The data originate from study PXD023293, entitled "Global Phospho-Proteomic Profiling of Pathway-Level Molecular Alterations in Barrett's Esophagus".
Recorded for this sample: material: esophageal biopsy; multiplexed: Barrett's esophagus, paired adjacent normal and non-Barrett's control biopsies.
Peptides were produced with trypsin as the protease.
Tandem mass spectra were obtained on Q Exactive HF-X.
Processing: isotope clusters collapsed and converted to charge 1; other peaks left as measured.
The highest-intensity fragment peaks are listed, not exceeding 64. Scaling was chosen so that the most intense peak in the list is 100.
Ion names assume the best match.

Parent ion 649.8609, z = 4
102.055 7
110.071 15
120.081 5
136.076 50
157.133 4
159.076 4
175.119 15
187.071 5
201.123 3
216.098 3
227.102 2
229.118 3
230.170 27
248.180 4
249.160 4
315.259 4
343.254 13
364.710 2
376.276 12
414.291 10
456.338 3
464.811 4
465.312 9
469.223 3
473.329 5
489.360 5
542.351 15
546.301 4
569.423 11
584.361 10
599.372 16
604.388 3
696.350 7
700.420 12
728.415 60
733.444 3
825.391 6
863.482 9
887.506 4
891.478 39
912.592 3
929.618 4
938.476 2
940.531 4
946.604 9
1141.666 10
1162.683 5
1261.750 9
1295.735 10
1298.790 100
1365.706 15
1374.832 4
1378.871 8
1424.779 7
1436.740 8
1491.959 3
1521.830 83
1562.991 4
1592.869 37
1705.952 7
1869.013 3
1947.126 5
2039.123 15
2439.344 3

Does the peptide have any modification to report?
Yes, report a TMT 6/10/11-plex tag on the N-terminus and a TMT 6/10/11-plex tag on K11.

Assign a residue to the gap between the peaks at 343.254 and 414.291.
The difference is 71.037, which corresponds to alanine (A), residue mass 71.037.

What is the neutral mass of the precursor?
2595.414 Da = 4 × (m/z − 1.00728).

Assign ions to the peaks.
m/z 175.119: y1+
m/z 469.223: y3+
m/z 696.350: y5+
m/z 825.391: y6+
m/z 938.476: y7+
m/z 1295.735: y8+
m/z 1424.779: y9+
m/z 1521.830: y10+
m/z 1592.869: y11+
m/z 1705.952: y12+
m/z 1869.013: y13+
m/z 343.254: b1+
m/z 414.291: b2+
m/z 542.351: b3+
m/z 599.372: b4+
m/z 728.415: b5+
m/z 891.478: b6+
m/z 315.259: a1+
m/z 700.420: a5+
m/z 863.482: a6+
m/z 159.076: int(GE-CO)
m/z 187.071: int(GE)
m/z 227.102: int(PE)
m/z 584.361: int(PEK(tmt))
m/z 940.531: int(PEK(tmt)IEN)
m/z 102.055: immonium E
m/z 136.076: immonium Y
m/z 230.170: cleaved tag

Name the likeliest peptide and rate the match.
* (tmt)-LAQGEYIAPEK(tmt)IENIYMR [firm]

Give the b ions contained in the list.
b1, b2, b3, b4, b5 and b6.